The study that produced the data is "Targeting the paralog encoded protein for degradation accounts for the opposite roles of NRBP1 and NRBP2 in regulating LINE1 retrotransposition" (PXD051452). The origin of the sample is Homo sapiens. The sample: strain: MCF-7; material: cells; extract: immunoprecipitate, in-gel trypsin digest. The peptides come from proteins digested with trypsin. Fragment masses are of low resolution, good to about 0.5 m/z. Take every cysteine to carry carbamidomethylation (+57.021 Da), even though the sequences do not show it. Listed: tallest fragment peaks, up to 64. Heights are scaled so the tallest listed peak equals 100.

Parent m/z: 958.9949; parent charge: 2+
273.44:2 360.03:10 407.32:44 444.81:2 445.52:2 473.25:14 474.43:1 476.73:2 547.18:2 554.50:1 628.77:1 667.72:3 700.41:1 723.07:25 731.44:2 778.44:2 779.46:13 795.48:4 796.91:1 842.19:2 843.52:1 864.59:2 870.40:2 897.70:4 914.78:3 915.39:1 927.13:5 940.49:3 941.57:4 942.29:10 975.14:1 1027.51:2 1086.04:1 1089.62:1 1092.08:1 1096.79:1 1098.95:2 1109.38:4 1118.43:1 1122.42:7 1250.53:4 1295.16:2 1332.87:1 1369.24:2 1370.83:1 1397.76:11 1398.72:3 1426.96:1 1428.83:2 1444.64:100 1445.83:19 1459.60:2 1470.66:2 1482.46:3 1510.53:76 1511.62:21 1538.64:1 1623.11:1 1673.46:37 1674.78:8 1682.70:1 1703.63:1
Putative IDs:
1. [+26.0157]-YGLIPEEFFQFLYPK [90%]
Monoisotopic mass: 1915.9760 Da | Error: -0.4 ppm | Share of listed intensity explained: 82% | Backbone bonds with an ion: 8 of 14 | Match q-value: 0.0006 | Protein match: ATP synthase peripheral stalk subunit b, mitochondrial (ATP5PB, P24539) | Location: 56-70 | Organism: Homo sapiens | Observed mass: 1915.975 Da | Stretches of unproven order: Y1-L3, P5-F8, P14-K15
Interpreted peaks:
360.03: b3
407.32: y3
473.25: b4
474.43: b4 iso1
723.07: y11++
778.44: y6-NH3
779.46: y12++
795.48: y6
942.29: y7
1122.42: b9
1250.53: b10
1397.76: b11
1398.72: b11 iso1
1444.64: y11
1445.83: y11 iso1
1510.53: b12
1511.62: b12 iso1
1673.46: b13